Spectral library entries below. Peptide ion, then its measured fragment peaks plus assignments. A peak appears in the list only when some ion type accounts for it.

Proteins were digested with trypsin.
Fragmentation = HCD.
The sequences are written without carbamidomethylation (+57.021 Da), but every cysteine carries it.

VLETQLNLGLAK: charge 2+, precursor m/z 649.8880
147.113; 15 y1
185.165; 100 a2
213.159; 57 b2
215.139; 8 int LE-CO
218.150; 18 y2
228.134; 7 int LN
230.113; 10 int TQ
243.134; 11 int LE
285.156; 7 int NLG
342.201; 12 b3
343.199; 7 int TQL
388.256; 28 y4
398.238; 7 int LNLG
501.340; 18 y5
535.298; 56 y10-NH3 2+
615.383; 41 y6
728.466; 45 y7
839.492; 15 y8-NH3
856.525; 21 y8
957.572; 49 y9
1068.610; 16 y10-H2O
1069.593; 42 y10-NH3
1086.615; 48 y10
Chance of being right: 99%